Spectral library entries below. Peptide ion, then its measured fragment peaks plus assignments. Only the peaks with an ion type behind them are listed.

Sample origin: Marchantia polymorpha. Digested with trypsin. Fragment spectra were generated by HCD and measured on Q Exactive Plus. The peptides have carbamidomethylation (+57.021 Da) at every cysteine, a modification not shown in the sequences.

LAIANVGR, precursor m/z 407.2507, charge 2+
157.133 69 a2
175.119 10 y1
185.128 68 b2
232.140 8 y2
298.213 5 b3
299.171 4 internal-IAN
315.190 7 y6^2+
331.208 6 y3
445.250 43 y4
516.288 100 y5
629.371 99 y6
700.409 46 y7
Certainty: confident

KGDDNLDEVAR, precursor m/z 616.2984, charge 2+
101.108 12 a1
171.113 16 internal-VA
175.119 43 y1
186.123 11 b2
246.156 10 y2
301.150 12 b3
345.222 17 y3
416.176 25 b4
474.267 34 y4
513.192 11 b5-NH3
589.293 36 y5
607.294 16 parent-H2O^2+
607.785 72 parent-NH3^2+
702.378 21 y6
758.329 17 b7
816.417 44 y7
887.368 12 b8
931.445 24 y8
1046.467 26 y9
1103.492 100 y10
Certainty: confident

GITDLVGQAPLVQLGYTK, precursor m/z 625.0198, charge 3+
101.071 14 Imm-Q
136.075 11 Imm-Y
143.117 100 a2
147.112 9 y1
171.112 36 b2
183.148 22 internal-PL-CO
186.087 33 internal-GQ
201.122 9 internal-DL-CO
211.142 22 internal-PL
217.080 10 internal-TD
229.117 13 internal-DL
248.159 17 y2
257.124 13 internal-GQA
272.159 10 b3
285.154 13 internal-VGQ
310.211 8 internal-PLV
330.164 27 internal-ITD
356.190 8 internal-VGQA
387.185 19 b4
429.230 9 internal-TDLV
438.269 10 internal-PLVQ
468.244 36 y4
500.268 15 b5
509.798 55 y9^2+
545.316 8 y10^2+
581.326 37 y5
599.341 14 b6
600.337 8 y11-H2O^2+
692.364 17 y6-NH3
709.384 39 y6
808.451 47 y7
837.439 8 b9-H2O
855.451 10 b9
921.538 22 y8
1018.589 96 y9
1089.625 22 y10
1274.703 17 y12
Certainty: confident

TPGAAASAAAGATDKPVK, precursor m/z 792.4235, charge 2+
129.102 32 y1-H2O
147.113 22 y1
171.113 31 a2
199.108 22 b2
226.118 29 internal-PGA
256.128 28 b3
297.155 28 internal-PGAA
299.172 21 a4
327.166 49 b4
343.233 73 y3
368.193 29 internal-PGAAA
380.192 41 b5-H2O
398.203 46 b5
451.231 46 b6-H2O
469.239 44 b6
471.328 54 y4
538.262 16 b7-H2O
556.271 13 b7
609.301 22 b8-H2O
627.313 18 b8
680.334 17 b9-H2O
687.398 17 y6
693.377 16 y16^2+
698.352 17 b9
741.899 63 y17^2+
769.382 18 b10
783.426 41 parent-H2O^2+
815.459 57 y8
886.496 56 y9
957.537 61 y10
1028.572 45 y11
1115.604 100 y12
1186.643 74 y13
1257.672 48 y14
1385.732 20 y16
Certainty: confident

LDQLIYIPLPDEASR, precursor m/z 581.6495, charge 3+
101.071 3 Imm-Q
136.075 21 Imm-Y
175.118 4 y1
183.148 28 internal-IP-CO
201.123 7 a2
211.143 15 internal-IP
213.087 3 internal-PD
227.175 5 internal-LI
229.117 4 b2
242.149 3 internal-QL
244.093 3 internal-DQ
249.159 7 internal-IY-CO
277.152 5 internal-IY
333.187 6 y3
337.657 31 y6^2+
355.233 3 internal-QLI
357.175 19 b3
390.237 4 internal-LIY
442.725 7 y8^2+
462.229 20 y4
470.258 17 b4
555.347 3 a5
577.255 10 y5
583.341 13 b5
657.278 3 y6-NH3
674.307 100 y6
718.411 4 a6
746.406 18 b6
787.386 4 y7
859.489 8 b7
884.444 55 y8
Certainty: confident